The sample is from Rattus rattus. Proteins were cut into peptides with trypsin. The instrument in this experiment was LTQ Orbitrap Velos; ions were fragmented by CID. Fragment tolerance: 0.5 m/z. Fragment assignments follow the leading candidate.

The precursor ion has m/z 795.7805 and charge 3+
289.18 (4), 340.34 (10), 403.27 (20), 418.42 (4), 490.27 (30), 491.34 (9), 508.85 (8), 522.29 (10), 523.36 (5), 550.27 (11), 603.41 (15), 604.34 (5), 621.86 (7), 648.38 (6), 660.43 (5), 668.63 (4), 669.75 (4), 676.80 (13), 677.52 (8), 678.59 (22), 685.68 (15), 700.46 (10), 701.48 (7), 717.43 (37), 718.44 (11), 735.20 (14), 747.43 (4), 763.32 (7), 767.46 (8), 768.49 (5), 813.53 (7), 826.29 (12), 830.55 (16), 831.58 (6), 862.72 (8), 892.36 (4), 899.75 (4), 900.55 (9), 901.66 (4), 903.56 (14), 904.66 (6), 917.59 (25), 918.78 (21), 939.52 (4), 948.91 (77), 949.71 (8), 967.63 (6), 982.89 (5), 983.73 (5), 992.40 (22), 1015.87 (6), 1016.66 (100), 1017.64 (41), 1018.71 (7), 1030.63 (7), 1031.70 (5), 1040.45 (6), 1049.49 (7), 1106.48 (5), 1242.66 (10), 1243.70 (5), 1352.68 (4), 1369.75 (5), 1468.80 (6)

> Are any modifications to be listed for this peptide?
Yes. Modification list: an iTRAQ 8-plex tag on the N-terminus.

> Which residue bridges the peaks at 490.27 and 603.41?
The peaks are 113.14 apart, matching leucine or isoleucine (L/I) with residue mass 113.08.

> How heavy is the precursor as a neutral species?
The expression (m/z − 1.00728) × 3 evaluates to 2384.320 Da.

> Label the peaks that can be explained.
289.18	y2 +NR
403.27	y3 +N
490.27	y4 +S
603.41	y5 +L
717.43	y6 +N
830.55	y7 +L
917.59	y8 +S
1030.63	y9 +L
1369.75	y12 +PEL
685.68	y12²⁺
418.42	b1 +(itraq8)-I
660.43	b3 +IE
903.56	b5 +EN
1016.66	b6 +I
508.85	b6²⁺
1242.66	b8 +PE
678.59	b9²⁺ +L
1468.80	b10 +L
735.20	b10²⁺
948.91	b14²⁺
992.40	b15²⁺ +S
700.46	y6-NH3
813.53	y7-NH3
900.55	y8-NH3
826.29	b12-H2O²⁺
491.34	y4 13C
604.34	y5 13C
718.44	y6 13C
831.58	y7 13C
901.66	y8-NH3 13C
904.66	b5 13C
1017.64	b6 13C
1031.70	y9 13C
1243.70	b8 13C

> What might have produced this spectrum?
(itraq8)-IIEENIPELLSLNLSNNR (99%)

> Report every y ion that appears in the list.
y2, y3, y4, y5, y6, y7, y8, y9 and y12.

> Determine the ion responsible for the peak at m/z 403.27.
mz=403.27; ion=y3; description=the last 3 residues (NNR), charge 1+

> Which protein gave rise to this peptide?
Nuclear RNA export factor 1 (Nxf1, O88984, Rattus norvegicus), residues 258 to 275 (shared; other genes: 1).

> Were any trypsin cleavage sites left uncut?
There are none.